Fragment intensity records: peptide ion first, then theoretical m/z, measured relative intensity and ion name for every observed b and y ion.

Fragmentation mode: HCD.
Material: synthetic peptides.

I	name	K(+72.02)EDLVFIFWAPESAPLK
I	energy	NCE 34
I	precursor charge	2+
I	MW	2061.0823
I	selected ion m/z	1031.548
147.113/0.119 (y1)
260.197/0.035 (y2)
330.166/0.323 (b2)
357.250/0.566 (y3)
428.287/0.145 (y4)
445.193/0.960 (b3)
515.319/0.201 (y5)
558.277/0.283 (b4)
644.361/0.019 (y6)
657.345/0.096 (b5)
741.414/1.000 (y7)
804.414/0.091 (b6)
812.451/0.414 (y8)
853.427/0.022 (b14^2)
917.498/0.027 (b7)
998.531/0.324 (y9)
1145.599/0.442 (y10)
1250.646/0.031 (b9)
1258.683/0.208 (y11)
1405.751/0.348 (y12)
1504.820/0.083 (y13)
1732.931/0.027 (y15)
END

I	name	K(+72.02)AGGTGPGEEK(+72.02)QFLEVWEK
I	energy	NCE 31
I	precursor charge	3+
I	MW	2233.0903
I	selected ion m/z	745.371
147.113/0.406 (y1)
272.160/0.358 (b2)
276.155/0.353 (y2)
321.166/0.026 (b7^2)
329.182/0.631 (b3)
349.677/0.046 (b8^2)
386.203/0.139 (b4)
402.219/0.040 (y6^2)
414.198/0.049 (b9^2)
462.235/0.964 (y3)
478.720/0.025 (b10^2)
539.782/0.034 (y8^2)
544.273/0.336 (b6)
561.303/0.603 (y4)
578.778/0.111 (b11^2)
639.840/0.019 (y9^2)
642.807/0.092 (b12^2)
690.346/0.667 (y5)
698.347/0.120 (b8)
716.341/0.125 (b13^2)
803.430/0.621 (y6)
827.389/0.106 (b9)
837.404/0.014 (b15^2)
845.920/0.115 (y13^2)
950.498/1.000 (y7)
956.432/0.369 (b10)
1017.494/0.015 (y18^2)
1044.500/0.036 (b18^2)
1078.557/0.469 (y8)
1156.548/0.041 (b11)
1278.673/0.147 (y9)
1284.607/0.038 (b12)
1407.715/0.069 (y10)
END

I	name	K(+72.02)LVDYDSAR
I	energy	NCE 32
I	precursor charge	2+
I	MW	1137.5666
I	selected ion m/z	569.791
175.119/0.105 (y1)
246.156/0.031 (y2)
306.143/0.002 (y5^2)
314.207/0.346 (b2)
333.188/0.217 (y3)
413.276/0.176 (b3)
448.215/0.087 (y4)
528.303/0.033 (b4)
611.278/0.338 (y5)
691.366/0.002 (b5)
726.305/0.518 (y6)
806.393/0.002 (b6)
825.374/1.000 (y7)
938.458/0.282 (y8)
END

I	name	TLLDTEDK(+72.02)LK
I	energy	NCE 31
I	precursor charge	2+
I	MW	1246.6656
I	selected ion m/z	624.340
147.113/0.611 (y1)
215.139/1.000 (b2)
260.197/0.125 (y2)
328.223/0.076 (b3)
460.313/0.078 (y3)
494.745/0.008 (b8^2)
551.287/0.021 (b9^2)
575.340/0.139 (y4)
704.383/0.141 (y5)
788.367/0.087 (b7)
805.430/0.360 (y6)
920.457/0.565 (y7)
1033.541/0.930 (y8)
1146.625/0.007 (y9)
END

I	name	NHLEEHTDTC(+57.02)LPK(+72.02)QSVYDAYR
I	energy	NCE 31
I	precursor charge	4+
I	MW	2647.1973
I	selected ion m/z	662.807
175.119/0.698 (y1)
252.109/0.316 (b2)
254.117/0.017 (b6^3)
338.182/0.171 (y2)
344.158/0.148 (y5^2)
365.193/0.123 (b3)
409.219/0.392 (y3)
471.245/0.076 (y11^3)
483.214/0.054 (b12^3)
488.710/0.070 (b8^2)
494.236/0.042 (b4)
501.238/0.014 (y8^2)
524.246/0.346 (y4)
539.233/0.361 (b9^2)
623.278/0.078 (b5)
649.822/0.120 (y10^2)
675.983/0.063 (y16^3)
687.310/1.000 (y5)
747.336/0.045 (b18^3)
786.378/0.558 (y6)
836.904/0.220 (y13^2)
861.385/0.021 (b7)
873.410/0.877 (y7)
1001.469/0.342 (y8)
1077.460/0.048 (b9)
END

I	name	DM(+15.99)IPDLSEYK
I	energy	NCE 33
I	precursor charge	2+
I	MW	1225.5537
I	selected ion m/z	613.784
147.113/0.145 (y1)
263.070/1.000 (b2)
310.176/0.100 (y2)
376.154/0.102 (b3)
426.211/0.031 (y7^2)
439.219/0.035 (y3)
482.753/0.009 (y8^2)
526.251/0.094 (y4)
639.335/0.165 (y5)
754.362/0.059 (y6)
851.415/0.876 (y7)
964.499/0.180 (y8)
END

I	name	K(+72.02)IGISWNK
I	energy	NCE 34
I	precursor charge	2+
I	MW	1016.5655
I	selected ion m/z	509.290
147.113/0.412 (y1)
261.156/0.027 (y2)
314.207/0.359 (b2)
447.235/1.000 (y3)
534.267/0.046 (y4)
647.351/0.082 (y5)
END